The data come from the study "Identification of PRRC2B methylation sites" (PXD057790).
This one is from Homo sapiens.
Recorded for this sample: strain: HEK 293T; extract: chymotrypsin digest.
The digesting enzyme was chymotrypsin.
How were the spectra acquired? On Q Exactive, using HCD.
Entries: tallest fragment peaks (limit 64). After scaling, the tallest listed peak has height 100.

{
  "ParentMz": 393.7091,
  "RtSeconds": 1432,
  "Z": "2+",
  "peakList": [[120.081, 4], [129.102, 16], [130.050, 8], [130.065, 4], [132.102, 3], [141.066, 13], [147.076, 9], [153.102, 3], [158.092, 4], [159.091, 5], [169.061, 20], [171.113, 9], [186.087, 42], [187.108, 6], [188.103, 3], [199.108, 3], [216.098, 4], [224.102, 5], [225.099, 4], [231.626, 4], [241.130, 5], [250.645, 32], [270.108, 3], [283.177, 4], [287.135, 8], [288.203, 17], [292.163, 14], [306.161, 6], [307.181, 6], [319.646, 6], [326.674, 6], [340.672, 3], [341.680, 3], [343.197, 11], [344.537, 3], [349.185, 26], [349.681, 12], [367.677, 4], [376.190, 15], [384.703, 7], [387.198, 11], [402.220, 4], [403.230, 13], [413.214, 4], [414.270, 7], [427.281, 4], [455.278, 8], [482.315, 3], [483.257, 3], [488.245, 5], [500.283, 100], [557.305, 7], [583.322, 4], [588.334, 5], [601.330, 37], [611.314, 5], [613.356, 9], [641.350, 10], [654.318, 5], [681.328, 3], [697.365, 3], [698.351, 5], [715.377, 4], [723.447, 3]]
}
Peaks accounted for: y1 at 132.102, y2 at 288.203, y3 at 403.230, y4 at 500.283, y4++ at 250.645, y5 at 601.330, y6 at 715.377, b2 at 186.087, b3 at 287.135, y4-NH3 at 483.257, y5-H2O at 583.322, y5-H2O++ at 292.163, y6-H2O at 697.365, y6-NH3 at 698.351, y6-H2O++ at 349.185, y6-NH3++ at 349.681, b2-NH3 at 169.061, b3-NH3 at 270.108, b6-NH3++ at 319.646, a2 at 158.092, precursor-H2O++ at 384.703, TP-CO internal at 171.113, NT-CO internal at 188.103, TP internal at 199.108, NT internal at 216.098
Best hit: ANTPDRL
Est. probability: 99%
Molecular formula: C32H55N11O12 | Mass error: +0.6 ppm | Share of listed intensity explained: 62% | Bond coverage: 6 of 6 | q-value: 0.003 | Organism: Bos taurus | Neutral mass: 785.404 Da